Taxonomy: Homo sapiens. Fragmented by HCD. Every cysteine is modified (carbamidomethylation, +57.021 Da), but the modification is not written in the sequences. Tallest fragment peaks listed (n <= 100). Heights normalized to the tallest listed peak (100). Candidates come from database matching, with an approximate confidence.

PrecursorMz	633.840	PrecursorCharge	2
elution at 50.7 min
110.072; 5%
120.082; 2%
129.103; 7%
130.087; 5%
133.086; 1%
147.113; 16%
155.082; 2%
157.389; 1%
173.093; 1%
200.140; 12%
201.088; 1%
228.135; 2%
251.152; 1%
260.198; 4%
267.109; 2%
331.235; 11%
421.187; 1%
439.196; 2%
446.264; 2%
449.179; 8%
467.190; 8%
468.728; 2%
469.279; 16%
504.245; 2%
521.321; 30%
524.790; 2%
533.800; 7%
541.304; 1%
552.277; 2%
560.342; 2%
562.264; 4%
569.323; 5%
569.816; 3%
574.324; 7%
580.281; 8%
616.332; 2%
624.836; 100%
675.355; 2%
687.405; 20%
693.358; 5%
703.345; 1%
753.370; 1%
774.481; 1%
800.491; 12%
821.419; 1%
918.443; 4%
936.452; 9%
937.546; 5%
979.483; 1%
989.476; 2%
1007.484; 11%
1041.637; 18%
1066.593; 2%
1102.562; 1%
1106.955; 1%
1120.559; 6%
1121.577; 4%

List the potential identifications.
EAEHLLQDAIK (confidence 99%)

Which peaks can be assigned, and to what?
110.072: imm H | 129.103: y1-H2O | 130.087: y1-NH3 | 147.113: y1 | 173.093: a2 | 201.088: b2 | 251.152: HL internal | 260.198: y2 | 267.109: EH internal | 331.235: y3 | 439.196: a4 | 446.264: y4 | 449.179: b4-H2O | 467.190: b4 | 468.728: b8++ | 469.279: y8++ | 504.245: b9++ | 524.790: y9-H2O++ | 533.800: y9++ | 552.277: b10-NH3++ | 562.264: b5-H2O | 569.323: y10++ | 574.324: y5 | 580.281: b5 | 624.836: p-H2O++ | 675.355: b6-H2O | 687.405: y6 | 693.358: b6 | 800.491: y7 | 821.419: b7 | 918.443: b8-H2O | 936.452: b8 | 937.546: y8 | 979.483: a9 | 989.476: b9-H2O | 1007.484: b9 | 1066.593: y9 | 1102.562: b10-H2O | 1120.559: b10

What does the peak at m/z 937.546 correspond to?
m/z 937.546 is labelled y8, which refers to the last 8 residues (HLLQDAIK), charge 1+.

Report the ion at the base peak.
At m/z 624.836 the ion is p-H2O++, which denotes the whole peptide after loss of water.

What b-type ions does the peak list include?
b2, b4, b5, b6, b7, b8, b9 and b10.

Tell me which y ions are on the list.
y1, y2, y3, y4, y5, y6, y7, y8, y9 and y10.